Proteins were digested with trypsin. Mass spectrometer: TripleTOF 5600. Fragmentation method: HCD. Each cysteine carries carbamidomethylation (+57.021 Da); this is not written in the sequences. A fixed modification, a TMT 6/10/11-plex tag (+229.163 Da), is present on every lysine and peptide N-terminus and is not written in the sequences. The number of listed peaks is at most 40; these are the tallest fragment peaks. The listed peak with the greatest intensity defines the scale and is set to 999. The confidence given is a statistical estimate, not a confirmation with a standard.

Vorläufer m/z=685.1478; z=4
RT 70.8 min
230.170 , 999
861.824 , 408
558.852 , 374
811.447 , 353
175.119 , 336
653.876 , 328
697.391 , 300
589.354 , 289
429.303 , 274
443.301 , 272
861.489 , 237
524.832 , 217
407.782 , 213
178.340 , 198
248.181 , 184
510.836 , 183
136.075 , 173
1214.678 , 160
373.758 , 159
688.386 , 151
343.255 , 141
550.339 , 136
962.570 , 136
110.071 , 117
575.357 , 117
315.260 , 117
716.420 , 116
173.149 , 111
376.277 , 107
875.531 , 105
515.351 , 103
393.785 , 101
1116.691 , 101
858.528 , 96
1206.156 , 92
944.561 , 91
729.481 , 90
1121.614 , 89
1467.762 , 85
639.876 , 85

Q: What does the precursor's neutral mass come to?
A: Neutral mass = 4 × (m/z − 1.00728) = 2736.562 Da.

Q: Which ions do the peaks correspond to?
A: 175.119 -> y1 +R, 373.758 -> y4^2+ +TLK, 1116.691 -> y7 +QLE, 558.852 -> y7^2+, 716.420 -> y10^2+ +SLD, 343.255 -> b1 +I, 407.782 -> b3^2+ +KN, 443.301 -> b4^2+ +A, 524.832 -> b5^2+ +Y, 589.354 -> b6^2+ +E, 653.876 -> b7^2+ +E, 697.391 -> b8^2+ +S, 811.447 -> b10^2+ +LD, 515.351 -> y2-NH3, 729.481 -> y4-NH3, 858.528 -> y5-NH3, 550.339 -> y7-NH3^2+, 688.386 -> b8-H2O^2+, 315.260 -> a1, 136.075 -> Imm-Y, 230.170 -> tag ion

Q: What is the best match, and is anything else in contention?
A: IKNAYEESLDQLETLKR (0.99)